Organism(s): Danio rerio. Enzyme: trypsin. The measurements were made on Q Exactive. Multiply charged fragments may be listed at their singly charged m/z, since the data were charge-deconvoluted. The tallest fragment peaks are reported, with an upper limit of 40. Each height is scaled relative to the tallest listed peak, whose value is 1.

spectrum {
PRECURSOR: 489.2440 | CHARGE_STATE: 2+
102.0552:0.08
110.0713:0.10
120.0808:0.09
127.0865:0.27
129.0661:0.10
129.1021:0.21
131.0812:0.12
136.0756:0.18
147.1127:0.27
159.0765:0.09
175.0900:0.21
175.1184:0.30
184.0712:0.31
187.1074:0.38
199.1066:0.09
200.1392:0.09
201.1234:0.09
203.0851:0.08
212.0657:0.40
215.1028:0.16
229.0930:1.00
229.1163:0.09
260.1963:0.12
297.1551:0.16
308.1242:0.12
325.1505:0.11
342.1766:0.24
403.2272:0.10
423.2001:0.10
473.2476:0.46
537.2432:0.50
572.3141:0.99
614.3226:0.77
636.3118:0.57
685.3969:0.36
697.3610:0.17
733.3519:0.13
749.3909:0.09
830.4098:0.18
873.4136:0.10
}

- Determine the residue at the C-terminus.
  Arginine, i.e. R.

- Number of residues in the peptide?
  A total of 8 residues.

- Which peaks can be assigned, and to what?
  175.1184 y1
423.2001 y3
537.2432 y4
636.3118 y5
749.3909 y6
229.0930 b2
342.1766 b3
473.2476 y4-64
572.3141 y5-64
685.3969 y6-64
212.0657 b2-17
325.1505 b3-17

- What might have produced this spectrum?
  NNIVNTM[+15.9949]R - 99%